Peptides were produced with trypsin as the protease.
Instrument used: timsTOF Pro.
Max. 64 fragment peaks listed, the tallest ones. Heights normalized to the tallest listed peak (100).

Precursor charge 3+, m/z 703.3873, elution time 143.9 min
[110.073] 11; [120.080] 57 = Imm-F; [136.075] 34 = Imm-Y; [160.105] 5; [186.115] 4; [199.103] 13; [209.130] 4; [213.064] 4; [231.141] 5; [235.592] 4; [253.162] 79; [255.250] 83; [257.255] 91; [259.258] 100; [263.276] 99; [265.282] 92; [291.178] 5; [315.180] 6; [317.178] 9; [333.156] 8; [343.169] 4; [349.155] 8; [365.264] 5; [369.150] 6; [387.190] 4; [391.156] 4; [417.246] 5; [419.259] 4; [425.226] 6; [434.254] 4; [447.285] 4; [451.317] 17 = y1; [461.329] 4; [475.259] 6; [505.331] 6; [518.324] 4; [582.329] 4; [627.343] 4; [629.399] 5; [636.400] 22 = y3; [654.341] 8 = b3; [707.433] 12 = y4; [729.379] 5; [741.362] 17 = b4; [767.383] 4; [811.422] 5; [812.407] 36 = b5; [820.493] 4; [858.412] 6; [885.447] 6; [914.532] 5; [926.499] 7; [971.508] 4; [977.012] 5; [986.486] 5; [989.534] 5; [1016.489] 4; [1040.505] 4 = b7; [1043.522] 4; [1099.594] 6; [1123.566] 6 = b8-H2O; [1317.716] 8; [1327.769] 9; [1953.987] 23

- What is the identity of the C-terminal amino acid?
  K = lysine.

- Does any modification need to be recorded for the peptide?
  Yes, a TMTpro tag on the N-terminus and a TMTpro tag on K14.

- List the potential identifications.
  (tmtpro)-DYASALDTFIAGQK(tmtpro) (prob. 0.99)

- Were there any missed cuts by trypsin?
  Missed cleavages: none.